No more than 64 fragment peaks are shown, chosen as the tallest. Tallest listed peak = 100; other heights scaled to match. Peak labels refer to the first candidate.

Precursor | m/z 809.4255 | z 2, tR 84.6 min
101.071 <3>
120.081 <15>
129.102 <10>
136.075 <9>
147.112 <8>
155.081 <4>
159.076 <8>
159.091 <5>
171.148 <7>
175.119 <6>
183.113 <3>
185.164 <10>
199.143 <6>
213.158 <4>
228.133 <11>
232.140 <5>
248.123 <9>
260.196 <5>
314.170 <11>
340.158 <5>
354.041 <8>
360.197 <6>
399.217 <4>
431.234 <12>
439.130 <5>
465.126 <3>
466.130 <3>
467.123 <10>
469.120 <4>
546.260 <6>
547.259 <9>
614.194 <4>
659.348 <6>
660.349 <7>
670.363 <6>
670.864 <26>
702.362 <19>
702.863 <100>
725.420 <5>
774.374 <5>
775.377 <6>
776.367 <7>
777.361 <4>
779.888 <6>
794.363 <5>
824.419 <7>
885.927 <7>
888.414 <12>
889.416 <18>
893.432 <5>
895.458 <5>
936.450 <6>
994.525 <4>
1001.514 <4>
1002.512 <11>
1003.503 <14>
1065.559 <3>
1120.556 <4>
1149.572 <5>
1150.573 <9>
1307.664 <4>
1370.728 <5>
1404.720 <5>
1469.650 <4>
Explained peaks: immonium W = 159.091; a(2) = 171.148; b(2) = 199.143; y(3) = 248.123; b(3) = 314.170; b(7) = 725.420; y(7) = 794.363; y(8) = 893.432; y(10) = 1120.556; b(12) = 1370.728
Best candidate: VVDLANLVAEKW[Dioxidation]TGA, uncertain

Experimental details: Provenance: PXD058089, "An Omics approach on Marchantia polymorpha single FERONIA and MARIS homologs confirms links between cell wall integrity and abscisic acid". The sample was prepared from Marchantia polymorpha. The sample: run type: fraction series; material: thallus with rhizoids; pooled conditions: Tak-1, Tak-2, Mpfer-1, Mpmri-1; extract: strong cation exchange fractionation; fraction: SCX fraction 8. The proteins underwent trypsin digestion. Instrument: Q Exactive Plus, HCD.